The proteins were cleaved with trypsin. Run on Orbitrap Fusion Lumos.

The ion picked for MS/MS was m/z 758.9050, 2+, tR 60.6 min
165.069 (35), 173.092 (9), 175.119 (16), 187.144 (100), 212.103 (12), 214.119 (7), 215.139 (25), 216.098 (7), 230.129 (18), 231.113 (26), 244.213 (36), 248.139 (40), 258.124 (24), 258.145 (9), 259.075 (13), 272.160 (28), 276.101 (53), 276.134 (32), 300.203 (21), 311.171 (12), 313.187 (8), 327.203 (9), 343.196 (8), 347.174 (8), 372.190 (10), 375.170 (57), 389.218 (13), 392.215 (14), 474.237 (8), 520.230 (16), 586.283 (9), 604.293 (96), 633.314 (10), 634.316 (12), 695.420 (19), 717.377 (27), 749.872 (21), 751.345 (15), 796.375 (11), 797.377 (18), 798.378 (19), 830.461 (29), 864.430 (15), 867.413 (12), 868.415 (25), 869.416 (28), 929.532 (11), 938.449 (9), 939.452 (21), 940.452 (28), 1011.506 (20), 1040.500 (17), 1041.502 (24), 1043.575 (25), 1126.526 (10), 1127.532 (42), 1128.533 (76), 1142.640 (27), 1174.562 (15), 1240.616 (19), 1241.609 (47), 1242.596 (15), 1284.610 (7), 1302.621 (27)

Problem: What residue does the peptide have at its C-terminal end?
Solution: K = lysine.

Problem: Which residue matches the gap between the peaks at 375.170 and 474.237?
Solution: Between the peaks lies a gap of 99.067, matching valine (V), for which the residue mass is 99.068.

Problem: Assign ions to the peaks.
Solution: 392.215 = y4, 604.293 = y6, 717.377 = y7, 830.461 = y8, 929.532 = y9, 1043.575 = y10, 1142.640 = y11, 276.101 = b2, 375.170 = b3, 474.237 = b4, 586.283 = y6-H2O, 212.103 = b2-CH4SO, 259.075 = b2-NH3, 311.171 = b3-CH4SO, 347.174 = a3, 313.187 = int VVN, 327.203 = int QVV

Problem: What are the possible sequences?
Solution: M[Oxidation]QVVNVLLPDGSTK, confident

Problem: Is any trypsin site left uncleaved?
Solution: No site was missed.

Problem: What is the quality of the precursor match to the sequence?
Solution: The deviation from the calculated m/z of 758.9056 is -0.8 ppm.

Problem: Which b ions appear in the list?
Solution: b2, b3 and b4.